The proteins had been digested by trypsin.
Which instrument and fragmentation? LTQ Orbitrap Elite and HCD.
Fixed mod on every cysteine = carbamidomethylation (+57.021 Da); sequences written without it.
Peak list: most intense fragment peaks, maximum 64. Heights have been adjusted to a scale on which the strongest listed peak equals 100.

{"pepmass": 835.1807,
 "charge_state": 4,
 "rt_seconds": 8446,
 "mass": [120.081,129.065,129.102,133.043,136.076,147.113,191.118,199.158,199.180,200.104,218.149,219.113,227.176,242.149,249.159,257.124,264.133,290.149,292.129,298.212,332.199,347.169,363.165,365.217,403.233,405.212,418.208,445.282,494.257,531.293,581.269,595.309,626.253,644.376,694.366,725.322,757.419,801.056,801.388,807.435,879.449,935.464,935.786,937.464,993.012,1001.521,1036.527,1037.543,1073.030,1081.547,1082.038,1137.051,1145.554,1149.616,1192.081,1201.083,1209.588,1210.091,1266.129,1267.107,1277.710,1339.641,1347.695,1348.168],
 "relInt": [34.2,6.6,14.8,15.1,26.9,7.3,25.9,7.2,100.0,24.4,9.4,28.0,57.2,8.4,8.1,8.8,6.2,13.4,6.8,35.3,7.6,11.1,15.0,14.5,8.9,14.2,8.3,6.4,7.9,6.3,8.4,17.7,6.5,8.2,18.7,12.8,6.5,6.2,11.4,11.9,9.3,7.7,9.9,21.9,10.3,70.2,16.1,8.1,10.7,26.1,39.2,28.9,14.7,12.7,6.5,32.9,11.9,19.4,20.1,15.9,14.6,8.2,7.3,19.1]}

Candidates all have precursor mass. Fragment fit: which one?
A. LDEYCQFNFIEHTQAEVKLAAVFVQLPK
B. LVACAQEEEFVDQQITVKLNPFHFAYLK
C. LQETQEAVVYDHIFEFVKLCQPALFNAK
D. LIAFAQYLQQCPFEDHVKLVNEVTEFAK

Answer: D (LIAFAQYLQQCPFEDHVKLVNEVTEFAK). b and y ion matches: 1 for A, 2 for B, 4 for C and 22 for D.

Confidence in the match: almost certain
Peak assignments:
199.180: a2
1001.521: y17++
227.176: b2
298.212: b3
120.081: imm F
1201.083: y20-NH3++
1137.051: y19-NH3++
219.113: int. AF
136.076: imm Y
1081.547: y18++
191.118: int. AF-CO
200.104: int. AQ
937.464: y8
1266.129: y21++
1210.091: y20++ isotope
694.366: y6
595.309: y5
1036.527: y9
133.043: imm C(cam)
363.165: int. AQY
129.102: y1-H2O
1145.554: y19++
1277.710: y11
365.217: y3
405.212: int. QYL
290.149: int. AFA
725.322: int. PFEDHV
1149.616: y10
807.435: b7
1209.588: y20++
347.169: int. FAQ
1073.030: y18-NH3++
993.012: y17-NH3++
218.149: y2
879.449: y15++
403.233: int. IAFA
257.124: int. QQ
242.149: int. LQ
418.208: int. AFAQ
644.376: b6
494.257: y4
332.199: int. IAF
147.113: y1
292.129: int. QY
626.253: int. PFEDH
757.419: y13++
445.282: b4
264.133: int. QY-CO